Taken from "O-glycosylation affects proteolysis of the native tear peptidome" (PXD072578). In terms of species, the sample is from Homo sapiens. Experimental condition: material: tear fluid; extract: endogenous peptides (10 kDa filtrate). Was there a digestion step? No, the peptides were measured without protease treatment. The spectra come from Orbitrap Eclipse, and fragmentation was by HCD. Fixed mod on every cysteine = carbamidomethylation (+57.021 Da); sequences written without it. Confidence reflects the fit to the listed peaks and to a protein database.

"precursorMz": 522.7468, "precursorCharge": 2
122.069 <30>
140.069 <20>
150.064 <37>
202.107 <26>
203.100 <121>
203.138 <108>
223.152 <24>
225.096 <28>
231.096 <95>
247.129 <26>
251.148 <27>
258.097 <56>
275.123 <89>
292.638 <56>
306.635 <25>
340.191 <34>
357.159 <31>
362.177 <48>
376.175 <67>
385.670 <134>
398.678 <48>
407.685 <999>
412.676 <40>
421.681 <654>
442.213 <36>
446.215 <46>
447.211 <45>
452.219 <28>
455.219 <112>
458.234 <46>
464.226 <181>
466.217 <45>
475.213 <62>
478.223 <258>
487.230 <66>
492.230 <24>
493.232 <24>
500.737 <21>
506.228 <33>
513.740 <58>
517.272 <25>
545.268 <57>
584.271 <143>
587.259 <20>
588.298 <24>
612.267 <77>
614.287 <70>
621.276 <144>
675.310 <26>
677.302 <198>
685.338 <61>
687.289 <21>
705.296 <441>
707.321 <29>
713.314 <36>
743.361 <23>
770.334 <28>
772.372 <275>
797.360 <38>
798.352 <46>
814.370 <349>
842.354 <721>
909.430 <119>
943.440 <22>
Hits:
  TEARSCHLA - 99%
Formula: C41H69N15O15S | Monoisotopic mass: 1043.4818 Da | Precursor error: -2.7 ppm | Intensity explained: 42% | Bond coverage: 8 of 8 | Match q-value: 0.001 | Observed mass: 1043.479 Da | Order not shown by the fragments: none
Ions assigned:
122.069 <30> "n/a"
140.069 <20> "n/a"
150.064 <37> "n/a"
202.107 <26> "n/a"
203.100 <121> "a2"
203.138 <108> "y2"
223.152 <24> "n/a"
225.096 <28> "n/a"
231.096 <95> "b2"
247.129 <26> "n/a"
251.148 <27> "n/a"
258.097 <56> "n/a"
275.123 <89> "n/a"
292.638 <56> "n/a"
306.635 <25> "n/a"
340.191 <34> "n/a"
357.159 <31> "n/a"
362.177 <48> "n/a"
376.175 <67> "n/a"
385.670 <134> "n/a"
398.678 <48> "n/a"
407.685 <999> "n/a"
412.676 <40> "b7-H2O^2"
421.681 <654> "b7^2"
442.213 <36> "n/a"
446.215 <46> "n/a"
447.211 <45> "n/a"
452.219 <28> "n/a"
455.219 <112> "n/a"
458.234 <46> "b4"
464.226 <181> "n/a"
466.217 <45> "n/a"
475.213 <62> "n/a"
478.223 <258> "b8^2"
487.230 <66> "n/a"
492.230 <24> "n/a"
493.232 <24> "n/a"
500.737 <21> "n/a"
506.228 <33> "n/a"
513.740 <58> "precursor-H2O^2"
517.272 <25> "a5"
545.268 <57> "b5"
584.271 <143> "n/a"
587.259 <20> "y5"
588.298 <24> "n/a"
612.267 <77> "n/a"
614.287 <70> "n/a"
621.276 <144> "n/a"
675.310 <26> "n/a"
677.302 <198> "a6"
685.338 <61> "n/a"
687.289 <21> "b6-H2O"
705.296 <441> "b6"
707.321 <29> "n/a"
713.314 <36> "n/a"
743.361 <23> "y6"
770.334 <28> "n/a"
772.372 <275> "n/a"
797.360 <38> "n/a"
798.352 <46> "n/a"
814.370 <349> "n/a"
842.354 <721> "b7"
909.430 <119> "n/a"
943.440 <22> "y8"